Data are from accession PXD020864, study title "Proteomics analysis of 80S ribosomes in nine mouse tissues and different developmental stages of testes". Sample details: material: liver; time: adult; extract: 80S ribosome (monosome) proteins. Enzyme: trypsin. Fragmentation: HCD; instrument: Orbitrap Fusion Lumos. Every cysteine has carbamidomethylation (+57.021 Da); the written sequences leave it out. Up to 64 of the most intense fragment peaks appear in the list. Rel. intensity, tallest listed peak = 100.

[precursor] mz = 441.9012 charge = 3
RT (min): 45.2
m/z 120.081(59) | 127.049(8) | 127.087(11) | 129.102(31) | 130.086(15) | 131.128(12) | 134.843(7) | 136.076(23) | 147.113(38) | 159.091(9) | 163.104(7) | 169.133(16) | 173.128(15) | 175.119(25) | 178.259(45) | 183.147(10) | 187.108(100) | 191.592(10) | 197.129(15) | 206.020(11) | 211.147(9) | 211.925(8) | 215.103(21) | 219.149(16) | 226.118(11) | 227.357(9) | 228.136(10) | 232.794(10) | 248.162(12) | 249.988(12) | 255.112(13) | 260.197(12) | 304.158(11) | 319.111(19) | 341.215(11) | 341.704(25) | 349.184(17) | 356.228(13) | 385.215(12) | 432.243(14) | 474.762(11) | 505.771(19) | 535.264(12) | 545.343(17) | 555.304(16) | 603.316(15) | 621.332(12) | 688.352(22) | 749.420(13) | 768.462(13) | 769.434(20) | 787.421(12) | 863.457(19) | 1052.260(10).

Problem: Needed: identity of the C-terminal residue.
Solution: K = lysine.

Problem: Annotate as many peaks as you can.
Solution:
147.11	y1
248.16	y2
621.33	y5
749.42	y6
863.46	y7
432.24	y7 2+
505.77	y8 2+
555.30	y9 2+
215.10	b2
129.10	y1-H2O
130.09	y1-NH3
603.32	y5-H2O
187.11	a2
120.08	imm F

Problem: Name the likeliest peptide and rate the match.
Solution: DVVFNKELMTK
Certainty: strong

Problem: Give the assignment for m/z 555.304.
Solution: That peak, m/z 555.304, is y9 2+: the last 9 residues (VFNKELMTK), charge 2+.

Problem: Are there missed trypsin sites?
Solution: 1, namely after K6.

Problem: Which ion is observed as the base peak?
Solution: The identity of the m/z 187.108 peak is a2: the first 2 residues (DV), charge 1+, minus CO.